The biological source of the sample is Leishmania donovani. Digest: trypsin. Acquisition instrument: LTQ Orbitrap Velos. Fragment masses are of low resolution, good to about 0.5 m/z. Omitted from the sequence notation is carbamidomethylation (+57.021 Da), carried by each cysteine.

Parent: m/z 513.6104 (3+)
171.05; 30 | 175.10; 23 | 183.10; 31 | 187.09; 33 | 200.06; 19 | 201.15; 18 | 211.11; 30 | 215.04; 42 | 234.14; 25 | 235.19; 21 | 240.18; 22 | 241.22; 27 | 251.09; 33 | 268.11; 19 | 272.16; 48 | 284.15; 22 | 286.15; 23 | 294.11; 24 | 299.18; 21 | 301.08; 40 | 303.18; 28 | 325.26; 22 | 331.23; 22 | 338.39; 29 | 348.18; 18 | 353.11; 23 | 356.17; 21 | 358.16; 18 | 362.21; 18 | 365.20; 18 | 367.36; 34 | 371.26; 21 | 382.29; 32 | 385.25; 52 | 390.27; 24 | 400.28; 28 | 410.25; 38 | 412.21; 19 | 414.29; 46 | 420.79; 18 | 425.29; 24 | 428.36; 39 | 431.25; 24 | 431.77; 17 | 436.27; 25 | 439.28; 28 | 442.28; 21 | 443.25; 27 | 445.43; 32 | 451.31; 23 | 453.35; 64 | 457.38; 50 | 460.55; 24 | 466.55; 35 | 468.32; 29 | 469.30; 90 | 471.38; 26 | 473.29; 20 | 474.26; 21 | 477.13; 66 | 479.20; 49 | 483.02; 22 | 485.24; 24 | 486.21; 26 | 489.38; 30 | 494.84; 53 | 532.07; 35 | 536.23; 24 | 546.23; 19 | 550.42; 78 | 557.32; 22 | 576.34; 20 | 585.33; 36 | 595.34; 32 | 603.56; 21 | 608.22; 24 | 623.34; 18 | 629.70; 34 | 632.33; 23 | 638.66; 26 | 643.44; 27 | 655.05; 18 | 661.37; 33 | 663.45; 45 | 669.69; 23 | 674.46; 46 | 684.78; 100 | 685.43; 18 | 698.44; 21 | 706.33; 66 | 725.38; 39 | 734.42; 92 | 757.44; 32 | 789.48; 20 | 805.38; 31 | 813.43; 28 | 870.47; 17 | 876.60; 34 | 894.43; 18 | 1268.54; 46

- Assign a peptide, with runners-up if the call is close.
  AVPYCTLAIANAFK
Confidence: confident
Competing matches: none

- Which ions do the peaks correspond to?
  684.78 [y12^2], 734.42 [y7 or y13^2], 550.42 [y5], 479.20 [y4], 663.45 [y6], 876.60 [b8], 805.38 [b7], 171.05 [b2], 431.25 [b4], 294.11 [y2], 240.18 [a3 or y4^2], 268.11 [b3], 348.18 [y3-NH3], 365.20 [y3], 623.34 [b12^2]

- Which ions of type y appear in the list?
  y2, y3, y4, y5, y6 and y12.

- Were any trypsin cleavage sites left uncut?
  None were missed.